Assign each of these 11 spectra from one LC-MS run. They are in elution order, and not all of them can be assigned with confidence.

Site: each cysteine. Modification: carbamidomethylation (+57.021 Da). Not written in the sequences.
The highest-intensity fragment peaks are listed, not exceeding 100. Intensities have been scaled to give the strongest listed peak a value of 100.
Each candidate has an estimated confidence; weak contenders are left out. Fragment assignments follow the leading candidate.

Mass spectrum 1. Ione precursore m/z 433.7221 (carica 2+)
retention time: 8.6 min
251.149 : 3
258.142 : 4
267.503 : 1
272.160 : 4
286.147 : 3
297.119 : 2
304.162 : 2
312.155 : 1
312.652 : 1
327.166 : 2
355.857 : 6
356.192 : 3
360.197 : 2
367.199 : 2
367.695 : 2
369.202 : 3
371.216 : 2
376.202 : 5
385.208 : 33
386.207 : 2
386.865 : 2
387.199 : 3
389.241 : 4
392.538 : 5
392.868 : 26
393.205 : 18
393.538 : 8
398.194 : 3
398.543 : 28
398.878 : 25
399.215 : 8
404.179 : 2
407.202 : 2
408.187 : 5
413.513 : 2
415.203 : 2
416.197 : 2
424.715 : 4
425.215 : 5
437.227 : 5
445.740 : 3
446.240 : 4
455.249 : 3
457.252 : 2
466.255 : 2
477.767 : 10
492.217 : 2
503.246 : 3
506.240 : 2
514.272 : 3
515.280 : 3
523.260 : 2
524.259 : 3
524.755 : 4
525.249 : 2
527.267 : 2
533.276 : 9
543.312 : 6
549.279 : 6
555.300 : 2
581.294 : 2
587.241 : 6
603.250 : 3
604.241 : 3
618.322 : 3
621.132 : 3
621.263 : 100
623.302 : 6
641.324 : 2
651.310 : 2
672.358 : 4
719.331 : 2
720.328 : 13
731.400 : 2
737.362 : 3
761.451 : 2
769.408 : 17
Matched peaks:
ion	m/z
y5	581.294
y6 2+	369.202
b2	286.147
b4	506.240
b5	621.263
b6	720.328
y6-H2O 2+	360.197
b5-H2O	603.250
b5-NH3	604.241
prec-H2O 2+	424.715
prec-NH3 2+	425.215
int(RGYD)	492.217
Candidates, best first: {"ERGYDVK": "fairly high"}
Modified residues: none
Elemental formula: C37H59N11O13
Theoretical neutral mass: 865.4294 Da
Mass error: +0.3 ppm
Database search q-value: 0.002

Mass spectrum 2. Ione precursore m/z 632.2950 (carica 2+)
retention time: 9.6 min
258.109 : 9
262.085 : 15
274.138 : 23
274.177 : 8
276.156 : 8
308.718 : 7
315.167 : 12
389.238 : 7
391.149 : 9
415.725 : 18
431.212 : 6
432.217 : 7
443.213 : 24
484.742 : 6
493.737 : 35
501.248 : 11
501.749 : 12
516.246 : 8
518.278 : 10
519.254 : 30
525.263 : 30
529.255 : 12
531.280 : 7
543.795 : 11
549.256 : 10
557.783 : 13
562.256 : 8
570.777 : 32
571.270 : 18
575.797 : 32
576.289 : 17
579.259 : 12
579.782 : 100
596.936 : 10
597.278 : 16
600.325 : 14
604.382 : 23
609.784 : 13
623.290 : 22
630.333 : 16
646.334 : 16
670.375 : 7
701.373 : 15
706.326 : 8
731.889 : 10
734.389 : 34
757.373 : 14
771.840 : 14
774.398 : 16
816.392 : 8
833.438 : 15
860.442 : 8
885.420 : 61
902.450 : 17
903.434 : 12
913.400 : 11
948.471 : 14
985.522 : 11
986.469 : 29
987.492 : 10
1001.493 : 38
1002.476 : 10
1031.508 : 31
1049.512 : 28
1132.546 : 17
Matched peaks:
ion	m/z
y2	276.156
y3	389.238
y4	518.278
y5	646.334
y6	774.398
y7	902.450
y8	1031.508
y8 2+	516.246
y9	1132.546
y4-NH3	501.248
y6-NH3	757.373
y7-NH3	885.420
y7-NH3 2+	443.213
y9-H2O 2+	557.783
prec-H2O 2+	623.290
Candidates, best first: {"MTEQQQELEK": "high"}
Modified residues: none
Elemental formula: C51H86N14O21S
Theoretical neutral mass: 1262.5813 Da
Mass error: -4.6 ppm
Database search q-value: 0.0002
Taxon: Myxococcus xanthus

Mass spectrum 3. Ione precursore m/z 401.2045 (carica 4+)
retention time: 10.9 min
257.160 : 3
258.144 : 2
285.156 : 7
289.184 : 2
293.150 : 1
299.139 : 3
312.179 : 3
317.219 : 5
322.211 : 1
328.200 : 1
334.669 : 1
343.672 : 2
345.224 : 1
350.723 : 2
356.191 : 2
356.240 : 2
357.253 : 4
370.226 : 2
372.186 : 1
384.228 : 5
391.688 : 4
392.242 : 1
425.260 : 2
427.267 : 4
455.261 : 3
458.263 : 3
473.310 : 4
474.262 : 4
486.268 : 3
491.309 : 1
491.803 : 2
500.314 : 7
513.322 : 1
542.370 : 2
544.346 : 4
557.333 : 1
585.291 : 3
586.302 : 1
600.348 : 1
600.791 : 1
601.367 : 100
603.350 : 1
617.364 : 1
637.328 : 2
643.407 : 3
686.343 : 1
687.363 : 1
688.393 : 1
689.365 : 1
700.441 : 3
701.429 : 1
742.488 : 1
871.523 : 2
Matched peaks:
ion	m/z
y3	289.184
y6	617.364
Candidates, best first: {"TGKDPGEHYQSLAAK": "low"}

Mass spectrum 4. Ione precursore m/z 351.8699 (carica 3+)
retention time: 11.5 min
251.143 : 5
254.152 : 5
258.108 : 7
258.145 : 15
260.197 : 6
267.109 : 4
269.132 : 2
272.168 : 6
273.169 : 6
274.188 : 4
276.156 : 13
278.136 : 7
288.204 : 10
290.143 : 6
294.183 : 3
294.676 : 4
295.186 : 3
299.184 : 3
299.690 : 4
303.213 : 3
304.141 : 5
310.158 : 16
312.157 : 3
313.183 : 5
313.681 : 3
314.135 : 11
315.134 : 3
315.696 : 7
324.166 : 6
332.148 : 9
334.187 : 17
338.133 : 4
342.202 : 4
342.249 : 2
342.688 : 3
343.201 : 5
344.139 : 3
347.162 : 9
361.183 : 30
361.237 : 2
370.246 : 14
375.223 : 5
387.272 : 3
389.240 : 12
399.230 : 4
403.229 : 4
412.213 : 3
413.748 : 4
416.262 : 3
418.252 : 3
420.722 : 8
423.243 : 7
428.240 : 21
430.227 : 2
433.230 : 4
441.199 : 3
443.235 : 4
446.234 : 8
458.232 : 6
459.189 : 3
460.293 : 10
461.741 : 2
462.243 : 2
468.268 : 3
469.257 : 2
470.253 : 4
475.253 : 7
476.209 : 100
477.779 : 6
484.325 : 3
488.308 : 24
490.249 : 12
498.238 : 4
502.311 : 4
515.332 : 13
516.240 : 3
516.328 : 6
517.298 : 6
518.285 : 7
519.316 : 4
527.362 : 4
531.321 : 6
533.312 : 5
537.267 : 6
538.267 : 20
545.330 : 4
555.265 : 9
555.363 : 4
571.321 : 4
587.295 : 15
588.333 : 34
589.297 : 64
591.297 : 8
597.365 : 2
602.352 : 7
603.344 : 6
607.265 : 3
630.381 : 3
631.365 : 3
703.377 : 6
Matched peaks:
ion	m/z
y2	276.156
y3	375.223
y4	490.249
y5	587.295
y6 2+	342.688
y7 2+	399.230
b4	370.246
y2-H2O	258.145
a4	342.249
Candidates, best first: {"KAGLPPDVEK": "fairly high"}
Modified residues: none
Elemental formula: C47H80N12O15
Theoretical neutral mass: 1052.5866 Da
Mass error: +1.2 ppm
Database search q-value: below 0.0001

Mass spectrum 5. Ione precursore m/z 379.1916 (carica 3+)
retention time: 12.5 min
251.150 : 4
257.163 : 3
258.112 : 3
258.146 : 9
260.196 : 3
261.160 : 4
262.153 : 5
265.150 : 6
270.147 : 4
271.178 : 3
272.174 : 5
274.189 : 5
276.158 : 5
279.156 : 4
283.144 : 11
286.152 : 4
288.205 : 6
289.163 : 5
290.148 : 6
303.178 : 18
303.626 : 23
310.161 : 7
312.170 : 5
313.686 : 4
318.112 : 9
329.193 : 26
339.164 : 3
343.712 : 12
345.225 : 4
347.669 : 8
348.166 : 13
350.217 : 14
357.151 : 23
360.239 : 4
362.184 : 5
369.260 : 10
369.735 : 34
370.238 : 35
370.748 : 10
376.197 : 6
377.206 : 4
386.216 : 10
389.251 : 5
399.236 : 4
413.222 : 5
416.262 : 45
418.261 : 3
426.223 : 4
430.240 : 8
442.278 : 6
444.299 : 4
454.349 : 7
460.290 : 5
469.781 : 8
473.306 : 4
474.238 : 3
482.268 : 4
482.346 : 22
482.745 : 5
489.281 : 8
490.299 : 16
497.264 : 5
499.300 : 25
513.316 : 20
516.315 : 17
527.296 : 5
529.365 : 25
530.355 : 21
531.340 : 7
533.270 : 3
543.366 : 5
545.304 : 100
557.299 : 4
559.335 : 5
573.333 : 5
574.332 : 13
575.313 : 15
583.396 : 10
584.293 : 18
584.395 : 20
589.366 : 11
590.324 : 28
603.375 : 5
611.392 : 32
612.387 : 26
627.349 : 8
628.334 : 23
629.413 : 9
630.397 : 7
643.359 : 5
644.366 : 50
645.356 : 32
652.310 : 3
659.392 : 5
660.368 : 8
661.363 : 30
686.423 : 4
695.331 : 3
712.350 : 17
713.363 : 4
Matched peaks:
ion	m/z
y2	289.163
y3	426.223
y4	497.264
y5	584.293
y6	712.350
y7 2+	413.222
y6-NH3	695.331
y6-NH3 2+	348.166
a2	283.144
Candidates, best first: {"YFIQSAHNR": "fairly high"}
Modified residues: none
Elemental formula: C51H74N16O14
Theoretical neutral mass: 1134.5570 Da
Mass error: -3.6 ppm
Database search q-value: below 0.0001
Taxon: Myxococcus xanthus

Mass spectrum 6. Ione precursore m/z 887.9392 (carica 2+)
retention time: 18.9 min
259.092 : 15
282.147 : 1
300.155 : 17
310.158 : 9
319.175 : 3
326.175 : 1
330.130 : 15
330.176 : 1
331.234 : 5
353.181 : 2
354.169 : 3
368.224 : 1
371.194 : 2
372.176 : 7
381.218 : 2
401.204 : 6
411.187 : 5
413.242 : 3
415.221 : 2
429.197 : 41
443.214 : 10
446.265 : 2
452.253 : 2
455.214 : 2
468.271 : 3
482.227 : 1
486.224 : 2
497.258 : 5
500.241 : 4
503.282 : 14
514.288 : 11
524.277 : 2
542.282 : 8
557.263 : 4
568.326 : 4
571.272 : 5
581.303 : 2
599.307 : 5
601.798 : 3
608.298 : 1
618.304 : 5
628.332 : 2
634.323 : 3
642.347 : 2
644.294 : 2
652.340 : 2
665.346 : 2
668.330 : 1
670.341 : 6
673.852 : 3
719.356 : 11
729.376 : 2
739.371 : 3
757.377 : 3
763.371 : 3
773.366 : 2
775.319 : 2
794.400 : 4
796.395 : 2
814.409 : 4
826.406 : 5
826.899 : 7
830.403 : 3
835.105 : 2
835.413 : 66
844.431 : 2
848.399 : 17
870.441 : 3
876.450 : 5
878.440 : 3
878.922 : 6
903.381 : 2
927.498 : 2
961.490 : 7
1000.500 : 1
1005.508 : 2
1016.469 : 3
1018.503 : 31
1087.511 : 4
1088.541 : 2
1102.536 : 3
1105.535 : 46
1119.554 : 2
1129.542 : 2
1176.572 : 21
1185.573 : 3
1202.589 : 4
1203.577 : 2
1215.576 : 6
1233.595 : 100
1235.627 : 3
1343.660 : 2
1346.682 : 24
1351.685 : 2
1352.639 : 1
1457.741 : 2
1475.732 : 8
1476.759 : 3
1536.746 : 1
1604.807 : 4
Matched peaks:
ion	m/z
y3	331.234
y4	446.265
y5	503.282
y6	618.304
y7	719.356
y8	848.399
y9	961.490
y10	1018.503
y11	1105.535
y12	1176.572
y13	1233.595
y14	1346.682
y14 2+	673.852
y15	1475.732
b3	300.155
b4	429.197
b5	542.282
b6	599.307
b7	670.341
b8	757.377
y10-H2O	1000.500
y13-H2O	1215.576
y13-H2O 2+	608.298
b3-H2O	282.147
b4-H2O	411.187
b5-H2O	524.277
b8-H2O	739.371
a4	401.204
a5	514.288
a7	642.347
a8	729.376
prec-H2O 2+	878.922
int(EE)	259.092
int(AEE)	330.130
int(EEI-H2O)	354.169
int(EIGA)	371.194
int(EEI)	372.176
int(AEEI)	443.214
Candidates, best first: {"VAEEIGASGIETDGDIAK": "high"}
Modified residues: none
Elemental formula: C74H123N19O31
Theoretical neutral mass: 1773.8632 Da
Mass error: +0.3 ppm
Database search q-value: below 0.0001
Taxon: Myxococcus xanthus

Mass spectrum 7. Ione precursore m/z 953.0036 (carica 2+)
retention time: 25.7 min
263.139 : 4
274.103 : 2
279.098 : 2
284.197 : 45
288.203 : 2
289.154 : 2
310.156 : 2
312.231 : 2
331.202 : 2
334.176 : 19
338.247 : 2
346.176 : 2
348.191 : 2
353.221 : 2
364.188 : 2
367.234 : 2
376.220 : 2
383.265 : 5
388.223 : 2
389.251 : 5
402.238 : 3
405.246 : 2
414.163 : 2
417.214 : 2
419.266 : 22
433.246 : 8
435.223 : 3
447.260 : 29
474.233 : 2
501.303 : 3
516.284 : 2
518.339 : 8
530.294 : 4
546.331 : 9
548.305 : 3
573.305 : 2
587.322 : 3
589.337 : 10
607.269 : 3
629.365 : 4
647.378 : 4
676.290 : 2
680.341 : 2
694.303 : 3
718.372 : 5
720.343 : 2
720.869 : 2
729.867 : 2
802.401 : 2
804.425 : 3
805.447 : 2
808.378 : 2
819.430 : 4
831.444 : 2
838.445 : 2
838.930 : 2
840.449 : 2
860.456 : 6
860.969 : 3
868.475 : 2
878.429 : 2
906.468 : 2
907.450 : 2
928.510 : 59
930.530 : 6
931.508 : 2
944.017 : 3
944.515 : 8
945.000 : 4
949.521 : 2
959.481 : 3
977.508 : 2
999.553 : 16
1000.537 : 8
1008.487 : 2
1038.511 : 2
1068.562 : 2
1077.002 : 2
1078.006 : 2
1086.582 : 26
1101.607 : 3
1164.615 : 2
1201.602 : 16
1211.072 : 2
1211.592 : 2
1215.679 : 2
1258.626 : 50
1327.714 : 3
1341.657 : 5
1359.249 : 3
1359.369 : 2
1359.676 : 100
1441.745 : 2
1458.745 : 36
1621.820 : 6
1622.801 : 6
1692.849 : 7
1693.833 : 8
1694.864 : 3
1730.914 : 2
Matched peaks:
ion	m/z
y2	288.203
y3	389.251
y5	589.337
y6	718.372
y7	831.444
y8	928.510
y9	999.553
y10	1086.582
y11	1201.602
y12	1258.626
y13	1359.676
y13 2+	680.341
y14	1458.745
y14 2+	729.867
y15	1621.820
y16	1692.849
b3	284.197
b4	447.260
b5	546.331
b6	647.378
b8	819.430
b9	906.468
b10	977.508
b17	1730.914
y10-H2O	1068.562
y13-H2O	1341.657
y14-H2O 2+	720.869
y15-H2O 2+	802.401
b6-H2O	629.365
b10-H2O	959.481
a4	419.266
int(YV)	263.139
int(TGD)	274.103
int(VAY)	334.176
int(YVT-H2O)	346.176
int(YVT)	364.188
int(VAYV)	433.246
int(AYVT)	435.223
Candidates, best first: {"LVAYVTGDSAPLEAETLR": "high"}
Modified residues: none
Elemental formula: C84H137N21O29
Theoretical neutral mass: 1903.9891 Da
Mass error: +1.9 ppm
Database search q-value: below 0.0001
Taxon: Myxococcus xanthus

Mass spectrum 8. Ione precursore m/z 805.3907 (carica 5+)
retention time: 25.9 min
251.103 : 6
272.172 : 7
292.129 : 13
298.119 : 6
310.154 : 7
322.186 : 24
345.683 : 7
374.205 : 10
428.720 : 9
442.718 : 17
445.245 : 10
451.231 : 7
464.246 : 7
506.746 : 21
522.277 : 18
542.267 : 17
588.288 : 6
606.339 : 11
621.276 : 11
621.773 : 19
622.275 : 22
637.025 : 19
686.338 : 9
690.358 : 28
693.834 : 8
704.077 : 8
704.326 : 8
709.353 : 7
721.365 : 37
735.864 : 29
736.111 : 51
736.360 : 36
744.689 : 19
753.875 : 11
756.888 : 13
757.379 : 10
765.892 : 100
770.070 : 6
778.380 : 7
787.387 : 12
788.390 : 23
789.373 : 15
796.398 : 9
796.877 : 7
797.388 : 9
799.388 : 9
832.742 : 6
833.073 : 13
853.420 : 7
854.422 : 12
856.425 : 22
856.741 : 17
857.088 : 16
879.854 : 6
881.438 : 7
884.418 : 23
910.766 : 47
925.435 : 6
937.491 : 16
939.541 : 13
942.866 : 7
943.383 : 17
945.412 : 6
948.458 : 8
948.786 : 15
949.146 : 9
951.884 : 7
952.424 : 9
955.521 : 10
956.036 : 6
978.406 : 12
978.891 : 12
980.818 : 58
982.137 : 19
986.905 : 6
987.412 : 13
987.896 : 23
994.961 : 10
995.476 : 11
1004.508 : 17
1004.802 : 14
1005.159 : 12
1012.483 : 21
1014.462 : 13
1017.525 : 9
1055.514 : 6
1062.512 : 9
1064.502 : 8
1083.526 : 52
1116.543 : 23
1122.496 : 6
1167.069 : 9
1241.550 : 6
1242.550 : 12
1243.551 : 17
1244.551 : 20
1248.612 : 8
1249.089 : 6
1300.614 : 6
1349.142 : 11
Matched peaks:
ion	m/z
y10 2+	522.277
y21 2+	1116.543
y21 3+	744.689
y22 2+	1167.069
y22 3+	778.380
y23 2+	1248.612
y23 3+	832.742
y24 3+	856.425
y25 3+	910.766
y26 3+	948.458
y27 3+	980.818
y28 3+	1004.508
b3	322.186
b6	606.339
b7	721.365
b8	884.418
b8 2+	442.718
b9	1012.483
b9 2+	506.746
b10	1083.526
b10 2+	542.267
b7-NH3	704.326
b9-NH3	995.476
int(APIY)	445.245
int(PIYAYT)	709.353
y23 3+ isotope	833.073
y26 3+ isotope	948.786
Candidates, best first: {"AIHGQVDYQAPIYAYTPGTKEDDLAFDTRDDAAAVPK": "fairly high"}
Modified residues: none
Elemental formula: C179H268N46O60
Theoretical neutral mass: 4021.9334 Da
Mass error: -4.0 ppm
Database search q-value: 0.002
Taxon: Myxococcus xanthus
Likely interfering peptide: ATHGPLMFHQSGGCCDGSAPMCYPVGDFR [z=4] - b3 310.154, y6 690.358, y7 853.420, y10 1241.550

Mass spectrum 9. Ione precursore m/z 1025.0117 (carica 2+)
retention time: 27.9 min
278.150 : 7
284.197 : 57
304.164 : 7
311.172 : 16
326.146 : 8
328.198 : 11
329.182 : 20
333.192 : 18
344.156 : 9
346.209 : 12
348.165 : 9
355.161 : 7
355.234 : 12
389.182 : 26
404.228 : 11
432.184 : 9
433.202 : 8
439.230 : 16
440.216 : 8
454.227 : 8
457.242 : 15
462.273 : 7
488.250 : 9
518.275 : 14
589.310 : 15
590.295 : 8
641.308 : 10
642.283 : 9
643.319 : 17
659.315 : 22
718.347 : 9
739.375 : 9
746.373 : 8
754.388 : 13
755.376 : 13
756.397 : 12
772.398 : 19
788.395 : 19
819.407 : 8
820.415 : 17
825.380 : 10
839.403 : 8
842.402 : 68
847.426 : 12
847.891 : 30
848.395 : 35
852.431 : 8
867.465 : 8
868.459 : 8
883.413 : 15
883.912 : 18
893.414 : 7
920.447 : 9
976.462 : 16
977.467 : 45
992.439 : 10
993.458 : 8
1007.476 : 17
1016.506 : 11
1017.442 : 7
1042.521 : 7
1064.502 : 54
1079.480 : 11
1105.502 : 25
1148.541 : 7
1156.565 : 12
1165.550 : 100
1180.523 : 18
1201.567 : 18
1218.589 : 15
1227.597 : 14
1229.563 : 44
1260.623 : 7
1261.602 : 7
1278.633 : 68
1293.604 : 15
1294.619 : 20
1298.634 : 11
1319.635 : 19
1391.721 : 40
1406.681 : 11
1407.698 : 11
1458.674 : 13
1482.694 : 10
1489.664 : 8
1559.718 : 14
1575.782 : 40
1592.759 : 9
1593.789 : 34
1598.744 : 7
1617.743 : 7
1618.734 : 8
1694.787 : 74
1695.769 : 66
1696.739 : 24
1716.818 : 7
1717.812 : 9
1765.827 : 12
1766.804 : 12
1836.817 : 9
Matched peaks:
ion	m/z
y2	304.164
y3	433.202
y6	746.373
y7	847.426
y8	976.462
y9	1105.502
y10	1218.589
y11	1319.635
y12	1482.694
y14	1694.787
y14 2+	847.891
y15	1765.827
y15 2+	883.413
b3	284.197
b4	355.234
y10-NH3	1201.567
prec-NH3 2+	1016.506
y14 2+ isotope	848.395
y15 2+ isotope	883.912
Candidates, best first: {"ALVAPDYTLEETAELEER": "fairly high"}
Modified residues: none
Elemental formula: C89H141N21O34
Theoretical neutral mass: 2047.9950 Da
Mass error: +6.8 ppm
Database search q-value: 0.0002
Taxon: Myxococcus xanthus

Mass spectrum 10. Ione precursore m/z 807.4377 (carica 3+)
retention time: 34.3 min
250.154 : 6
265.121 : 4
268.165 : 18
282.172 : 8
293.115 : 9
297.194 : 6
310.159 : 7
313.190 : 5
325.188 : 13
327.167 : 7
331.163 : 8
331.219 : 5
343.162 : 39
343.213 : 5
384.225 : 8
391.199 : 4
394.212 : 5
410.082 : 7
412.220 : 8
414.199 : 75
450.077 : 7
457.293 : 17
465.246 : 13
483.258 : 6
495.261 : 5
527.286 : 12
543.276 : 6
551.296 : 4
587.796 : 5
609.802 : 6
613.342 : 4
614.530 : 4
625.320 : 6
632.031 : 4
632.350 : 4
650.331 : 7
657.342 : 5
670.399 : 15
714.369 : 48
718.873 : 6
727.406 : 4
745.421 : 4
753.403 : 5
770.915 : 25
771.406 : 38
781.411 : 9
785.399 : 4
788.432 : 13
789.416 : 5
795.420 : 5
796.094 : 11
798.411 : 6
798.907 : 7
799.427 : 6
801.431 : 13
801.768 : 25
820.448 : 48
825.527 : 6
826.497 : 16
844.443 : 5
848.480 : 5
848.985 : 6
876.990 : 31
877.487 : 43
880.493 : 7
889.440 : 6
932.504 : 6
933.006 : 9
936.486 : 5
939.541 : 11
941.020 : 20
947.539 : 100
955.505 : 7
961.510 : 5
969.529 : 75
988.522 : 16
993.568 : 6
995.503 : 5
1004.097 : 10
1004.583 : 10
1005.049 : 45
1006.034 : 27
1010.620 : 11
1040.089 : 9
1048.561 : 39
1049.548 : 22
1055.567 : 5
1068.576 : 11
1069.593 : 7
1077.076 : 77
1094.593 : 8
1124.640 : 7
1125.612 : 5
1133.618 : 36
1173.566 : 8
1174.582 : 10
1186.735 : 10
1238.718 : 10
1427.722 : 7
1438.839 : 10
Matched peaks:
ion	m/z
y2	331.219
y12	1427.722
y12 2+	714.369
y13 2+	770.915
y14 2+	820.448
y15 2+	876.990
y16 2+	941.020
y17 2+	969.529
y18 2+	1005.049
y19 2+	1048.561
y20 2+	1077.076
y21 2+	1133.618
y22 3+	788.432
b3	268.165
b4	325.188
b5	412.220
b6	483.258
b10	880.493
b11	993.568
y16-NH3 2+	932.504
b3-H2O	250.154
b5-H2O	394.212
b6-H2O	465.246
b8-H2O	650.331
a4	297.194
a5	384.225
prec-H2O 3+	801.431
prec-NH3 3+	801.768
y15 2+ isotope	877.487
y16-NH3 2+ isotope	933.006
Candidates, best first: {"GPLGSAGQLVIPIGTPMEEIERR": "high"}
Modified residues: none
Elemental formula: C105H178N30O33S
Theoretical neutral mass: 2419.2893 Da
Mass error: +0.8 ppm
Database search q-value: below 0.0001
Likely interfering peptide: DVQAIPTGSISLDIALGVGGVPKGR [z=3] - b3 343.162, b4 414.199, y4 457.293, b5 527.286, y7 670.399, y9 826.497, y11 1010.620, y13 1238.718, y15 1438.839

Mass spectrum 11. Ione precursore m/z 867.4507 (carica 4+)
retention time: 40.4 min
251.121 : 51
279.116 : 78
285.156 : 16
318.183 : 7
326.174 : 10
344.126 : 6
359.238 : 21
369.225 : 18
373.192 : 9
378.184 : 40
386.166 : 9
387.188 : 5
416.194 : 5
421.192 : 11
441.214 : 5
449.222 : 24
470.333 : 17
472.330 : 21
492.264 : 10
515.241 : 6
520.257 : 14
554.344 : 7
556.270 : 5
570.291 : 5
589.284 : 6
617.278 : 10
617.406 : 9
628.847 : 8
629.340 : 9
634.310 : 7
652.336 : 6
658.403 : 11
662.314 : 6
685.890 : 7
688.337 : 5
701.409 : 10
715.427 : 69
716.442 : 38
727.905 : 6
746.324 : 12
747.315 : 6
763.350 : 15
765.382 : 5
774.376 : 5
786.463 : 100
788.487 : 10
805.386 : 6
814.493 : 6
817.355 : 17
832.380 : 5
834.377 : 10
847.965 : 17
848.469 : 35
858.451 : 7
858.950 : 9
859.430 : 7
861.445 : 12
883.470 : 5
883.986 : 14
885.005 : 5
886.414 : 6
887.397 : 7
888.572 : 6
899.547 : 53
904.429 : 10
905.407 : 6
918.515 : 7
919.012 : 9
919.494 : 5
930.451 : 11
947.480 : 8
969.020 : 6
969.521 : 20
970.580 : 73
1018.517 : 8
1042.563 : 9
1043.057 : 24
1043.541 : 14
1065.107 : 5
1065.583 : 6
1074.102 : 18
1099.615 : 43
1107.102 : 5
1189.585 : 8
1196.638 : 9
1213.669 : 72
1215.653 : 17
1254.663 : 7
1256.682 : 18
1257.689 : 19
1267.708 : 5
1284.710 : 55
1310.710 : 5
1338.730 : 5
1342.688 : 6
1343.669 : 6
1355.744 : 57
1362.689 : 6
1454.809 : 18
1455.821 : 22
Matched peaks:
ion	m/z
y4	470.333
y5	617.406
y17 2+	918.515
y20 2+	1074.102
b3	285.156
b4	416.194
y13-NH3 2+	685.890
y20-H2O 2+	1065.107
y20-NH3 2+	1065.583
y17 2+ isotope	919.012
Candidates, best first: {"GNLMGFDLIDDEPTLPLHTTTPAETAVFPIIK": "low"}
Likely interfering peptide: FMVAANEAIAGWLLAR [z=2] - b2 279.116, y3 359.238, b3 378.184, b4 449.222, b5 520.257, y5 658.403, y6 715.427, y7 786.463, b8 834.377, y8 899.547, y9 970.580, y11 1213.669, y12 1284.710, y13 1355.744, y14 1454.809

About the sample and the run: Sample organism: Myxococcus xanthus. Recorded for this sample: material: cells; treatment: biotin 100 µM and cephalexin 35 µg/ml; time: 4 h; medium: 1% CTT liquid medium; extract: streptavidin enrichment of biotinylated proteins, on-bead tryptic digest. Digestion of the proteins employed trypsin. Tandem mass spectra were obtained on Orbitrap Exploris 480 by means of HCD fragmentation.